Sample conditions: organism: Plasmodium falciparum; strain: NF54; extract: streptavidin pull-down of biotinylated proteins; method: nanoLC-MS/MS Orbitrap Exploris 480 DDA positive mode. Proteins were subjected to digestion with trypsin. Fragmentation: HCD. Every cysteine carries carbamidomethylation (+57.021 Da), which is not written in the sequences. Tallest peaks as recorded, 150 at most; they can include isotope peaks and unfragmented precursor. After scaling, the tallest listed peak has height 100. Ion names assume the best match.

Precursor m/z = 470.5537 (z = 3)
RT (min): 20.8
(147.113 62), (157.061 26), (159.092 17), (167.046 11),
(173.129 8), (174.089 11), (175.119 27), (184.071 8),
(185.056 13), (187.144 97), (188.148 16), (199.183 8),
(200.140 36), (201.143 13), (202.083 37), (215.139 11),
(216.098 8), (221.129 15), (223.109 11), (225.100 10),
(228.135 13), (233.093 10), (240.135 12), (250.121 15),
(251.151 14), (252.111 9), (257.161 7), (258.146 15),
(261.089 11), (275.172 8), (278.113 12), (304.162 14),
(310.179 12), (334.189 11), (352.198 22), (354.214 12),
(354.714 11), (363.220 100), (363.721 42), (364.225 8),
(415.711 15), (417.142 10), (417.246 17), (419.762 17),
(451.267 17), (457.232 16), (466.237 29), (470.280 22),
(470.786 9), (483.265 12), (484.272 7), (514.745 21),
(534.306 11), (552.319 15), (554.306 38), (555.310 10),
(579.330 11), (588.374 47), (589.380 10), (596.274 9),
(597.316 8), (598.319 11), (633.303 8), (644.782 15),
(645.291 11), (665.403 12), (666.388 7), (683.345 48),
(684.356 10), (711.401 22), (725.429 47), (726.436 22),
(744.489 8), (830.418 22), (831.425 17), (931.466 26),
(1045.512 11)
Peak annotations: y5 = 683.345 | y4 = 554.306 | b2 = 202.083 | y7²⁺ = 466.237 | y1 = 175.119 | y7 = 931.466 | y6 = 830.418 | y8-NH3²⁺ = 514.745 | y6+i = 831.425 | y3 = 417.246 | y7-H2O²⁺ = 457.232 | y6²⁺ = 415.711 | y2 = 304.162 | b2-NH3 = 185.056 | y8 = 1045.512 | a2 = 174.089 | y4+i = 555.310 | y9-NH3²⁺ = 596.274 | b2-H2O = 184.071
Interpretation: SNYNTFEHIER
ID confidence: 0.99
Modifications: none; Observed mass: 1408.639 Da
Another precursor seems to contribute: TLHSLLQK, 2+, precursor 470.29. Ions: y1 = 147.113 | b2 = 215.139 | y2 = 275.172 | b3 = 352.198 | b5 = 552.319 | y5 = 588.374 | b6 = 665.403 | y6 = 725.429